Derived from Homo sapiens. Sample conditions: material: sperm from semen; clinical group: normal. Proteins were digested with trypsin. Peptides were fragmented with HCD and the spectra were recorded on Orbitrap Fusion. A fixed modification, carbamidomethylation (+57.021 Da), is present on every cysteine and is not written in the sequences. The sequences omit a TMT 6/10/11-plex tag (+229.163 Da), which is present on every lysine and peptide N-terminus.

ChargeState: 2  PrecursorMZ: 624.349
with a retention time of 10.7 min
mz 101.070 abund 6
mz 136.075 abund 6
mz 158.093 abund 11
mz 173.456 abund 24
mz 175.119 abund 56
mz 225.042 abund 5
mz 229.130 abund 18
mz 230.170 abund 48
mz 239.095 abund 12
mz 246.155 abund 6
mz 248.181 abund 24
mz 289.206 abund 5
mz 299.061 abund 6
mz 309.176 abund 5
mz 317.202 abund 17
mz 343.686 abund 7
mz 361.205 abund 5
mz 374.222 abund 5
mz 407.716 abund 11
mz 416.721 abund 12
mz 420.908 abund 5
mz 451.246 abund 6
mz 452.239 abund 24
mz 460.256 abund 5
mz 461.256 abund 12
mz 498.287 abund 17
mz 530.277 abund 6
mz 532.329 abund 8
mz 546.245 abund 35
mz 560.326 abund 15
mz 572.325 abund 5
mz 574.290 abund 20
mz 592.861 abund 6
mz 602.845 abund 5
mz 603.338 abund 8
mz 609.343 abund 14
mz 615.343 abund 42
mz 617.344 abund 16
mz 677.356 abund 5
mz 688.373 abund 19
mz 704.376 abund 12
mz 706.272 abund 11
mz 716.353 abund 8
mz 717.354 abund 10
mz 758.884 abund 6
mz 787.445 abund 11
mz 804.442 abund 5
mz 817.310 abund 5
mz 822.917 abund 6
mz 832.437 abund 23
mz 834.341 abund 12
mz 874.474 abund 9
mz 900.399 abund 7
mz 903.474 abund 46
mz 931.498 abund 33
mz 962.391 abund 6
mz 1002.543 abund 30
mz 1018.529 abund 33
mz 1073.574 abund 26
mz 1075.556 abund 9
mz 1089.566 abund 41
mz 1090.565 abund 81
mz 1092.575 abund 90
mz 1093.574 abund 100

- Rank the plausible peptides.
  #1 SGSVGSQAVAR (confidence 0.99)

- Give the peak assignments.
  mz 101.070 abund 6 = immonium Q
mz 136.075 abund 6 = unknown
mz 158.093 abund 11 = y1-NH3
mz 173.456 abund 24 = unknown
mz 175.119 abund 56 = y1
mz 225.042 abund 5 = unknown
mz 229.130 abund 18 = y2-NH3
mz 230.170 abund 48 = intact tag
mz 239.095 abund 12 = unknown
mz 246.155 abund 6 = y2
mz 248.181 abund 24 = unknown
mz 289.206 abund 5 = a1
mz 299.061 abund 6 = unknown
mz 309.176 abund 5 = unknown
mz 317.202 abund 17 = b1
mz 343.686 abund 7 = unknown
mz 361.205 abund 5 = unknown
mz 374.222 abund 5 = b2
mz 407.716 abund 11 = unknown
mz 416.721 abund 12 = unknown
mz 420.908 abund 5 = unknown
mz 451.246 abund 6 = unknown
mz 452.239 abund 24 = unknown
mz 460.256 abund 5 = unknown
mz 461.256 abund 12 = b3
mz 498.287 abund 17 = unknown
mz 530.277 abund 6 = unknown
mz 532.329 abund 8 = a4
mz 546.245 abund 35 = unknown
mz 560.326 abund 15 = b4
mz 572.325 abund 5 = unknown
mz 574.290 abund 20 = unknown
mz 592.861 abund 6 = unknown
mz 602.845 abund 5 = unknown
mz 603.338 abund 8 = unknown
mz 609.343 abund 14 = unknown
mz 615.343 abund 42 = parent-H2O 2+
mz 617.344 abund 16 = b5
mz 677.356 abund 5 = unknown
mz 688.373 abund 19 = y7
mz 704.376 abund 12 = b6
mz 706.272 abund 11 = unknown
mz 716.353 abund 8 = unknown
mz 717.354 abund 10 = unknown
mz 758.884 abund 6 = unknown
mz 787.445 abund 11 = y8
mz 804.442 abund 5 = a7
mz 817.310 abund 5 = unknown
mz 822.917 abund 6 = unknown
mz 832.437 abund 23 = b7
mz 834.341 abund 12 = unknown
mz 874.474 abund 9 = y9
mz 900.399 abund 7 = unknown
mz 903.474 abund 46 = b8
mz 931.498 abund 33 = y10
mz 962.391 abund 6 = unknown
mz 1002.543 abund 30 = b9
mz 1018.529 abund 33 = unknown
mz 1073.574 abund 26 = b10
mz 1075.556 abund 9 = unknown
mz 1089.566 abund 41 = unknown
mz 1090.565 abund 81 = unknown
mz 1092.575 abund 90 = unknown
mz 1093.574 abund 100 = unknown

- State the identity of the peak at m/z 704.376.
  The identity of the m/z 704.376 peak is b6: the first 6 residues (SGSVGS), charge 1+.

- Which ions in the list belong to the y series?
  y1, y2, y7, y8, y9 and y10.